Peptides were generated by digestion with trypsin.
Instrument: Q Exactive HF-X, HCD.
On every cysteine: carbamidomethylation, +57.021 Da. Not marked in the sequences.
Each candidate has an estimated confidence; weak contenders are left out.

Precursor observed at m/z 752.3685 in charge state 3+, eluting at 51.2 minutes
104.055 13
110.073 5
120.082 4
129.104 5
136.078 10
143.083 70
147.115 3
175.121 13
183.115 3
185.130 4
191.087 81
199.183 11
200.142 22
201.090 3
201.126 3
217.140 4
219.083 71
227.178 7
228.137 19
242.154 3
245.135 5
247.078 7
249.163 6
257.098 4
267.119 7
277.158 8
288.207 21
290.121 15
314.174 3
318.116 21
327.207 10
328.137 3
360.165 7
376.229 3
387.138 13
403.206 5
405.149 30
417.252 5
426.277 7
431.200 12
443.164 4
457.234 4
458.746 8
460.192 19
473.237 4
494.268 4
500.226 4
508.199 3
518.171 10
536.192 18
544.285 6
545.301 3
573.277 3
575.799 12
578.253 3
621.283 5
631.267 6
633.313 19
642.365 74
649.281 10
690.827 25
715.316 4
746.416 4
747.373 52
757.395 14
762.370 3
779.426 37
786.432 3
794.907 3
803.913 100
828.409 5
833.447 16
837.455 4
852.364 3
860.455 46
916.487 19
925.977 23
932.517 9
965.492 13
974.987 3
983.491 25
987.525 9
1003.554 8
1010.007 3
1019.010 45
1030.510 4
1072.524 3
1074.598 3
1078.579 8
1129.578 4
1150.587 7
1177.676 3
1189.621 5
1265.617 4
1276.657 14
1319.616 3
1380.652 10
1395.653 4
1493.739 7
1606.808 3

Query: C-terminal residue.
Arginine, symbol R.

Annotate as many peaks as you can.
y1+ +R = 175.121 | y2+ +I = 288.207 | y3+ +E = 417.252 | y5+ +PQ = 642.365 | y6+ +H = 779.426 | y7+ +H = 916.487 | y7++ = 458.746 | y8+ +A = 987.525 | y8++ = 494.268 | y9+ +Y = 1150.587 | y9++ = 575.799 | y10+ +D = 1265.617 | y10++ = 633.313 | y11+ +D = 1380.652 | y11++ = 690.827 | y12+ +I = 1493.739 | y12++ = 747.373 | y13+ +I = 1606.808 | y13++ = 803.913 | y14++ +I = 860.455 | y15++ +M = 925.977 | y16++ +D = 983.491 | y17++ +A = 1019.010 | b2+ +SM = 219.083 | b3+ +A = 290.121 | b4+ +D = 405.149 | b5+ +M = 536.192 | b6+ +I = 649.281 | b7+ +I = 762.370 | y13-H2O++ = 794.907 | y17-H2O++ = 1010.007 | b4-H2O+ = 387.138 | b6-H2O+ = 631.267 | a2+ = 191.087 | a5+ = 508.199 | a6+ = 621.283 | int II-CO = 199.183 | int MI-CO = 217.140 | int II = 227.178 | int MI = 245.135 | int DM = 247.078 | int MAD = 318.116 | int DMI = 360.165 | int ADMI = 431.200 | int IIDD = 457.234 | M immonium = 104.055 | H immonium = 110.073 | Y immonium = 136.078

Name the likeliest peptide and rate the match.
SMADMIIIDDYAHHPQEIR
Probability: 0.99

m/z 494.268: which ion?
For m/z 494.268, the assignment is y8++: the last 8 residues (AHHPQEIR), charge 2+.

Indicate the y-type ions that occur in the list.
y1, y2, y3, y5, y6, y7, y8, y9, y10, y11, y12, y13, y14, y15, y16 and y17.

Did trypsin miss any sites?
No, none.

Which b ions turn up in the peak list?
b2, b3, b4, b5, b6 and b7.